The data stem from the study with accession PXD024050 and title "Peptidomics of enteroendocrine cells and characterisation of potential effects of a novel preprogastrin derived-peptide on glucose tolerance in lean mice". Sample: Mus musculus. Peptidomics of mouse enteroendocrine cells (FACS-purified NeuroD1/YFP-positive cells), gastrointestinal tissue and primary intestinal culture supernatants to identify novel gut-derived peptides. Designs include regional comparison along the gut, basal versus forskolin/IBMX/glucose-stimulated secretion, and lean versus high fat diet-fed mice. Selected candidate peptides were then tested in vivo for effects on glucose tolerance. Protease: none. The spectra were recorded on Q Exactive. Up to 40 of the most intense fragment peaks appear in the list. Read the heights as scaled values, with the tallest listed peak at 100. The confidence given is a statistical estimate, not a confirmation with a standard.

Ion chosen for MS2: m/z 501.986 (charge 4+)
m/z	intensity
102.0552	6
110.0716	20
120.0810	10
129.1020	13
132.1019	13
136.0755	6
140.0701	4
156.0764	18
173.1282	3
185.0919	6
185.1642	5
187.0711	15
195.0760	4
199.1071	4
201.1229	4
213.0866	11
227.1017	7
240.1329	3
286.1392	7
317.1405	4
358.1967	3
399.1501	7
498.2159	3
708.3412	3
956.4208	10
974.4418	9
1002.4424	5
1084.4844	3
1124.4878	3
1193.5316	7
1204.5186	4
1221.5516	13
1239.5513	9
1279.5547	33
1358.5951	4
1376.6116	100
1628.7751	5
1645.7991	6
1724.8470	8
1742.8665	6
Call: ETGEVIPPMRDFPDQHH, 90%
Modifications: none | Bonds covered: 4 of 16 | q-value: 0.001 | Protein: NADH dehydrogenase [ubiquinone] 1 beta subcomplex subunit 6 (Ndufb6, Q3UIU2)
Fragment assignments: 156.0764: y1, 317.1405: y5++, 1279.5547: y10, 1376.6116: y11, 1358.5951: y11-H2O, 213.0866: b2-H2O, 399.1501: b4-H2O, 498.2159: b5-H2O, 102.0552: a1, 187.0711: int. GE, 286.1392: int. GEV, 110.0716: imm. H, 120.0810: imm. F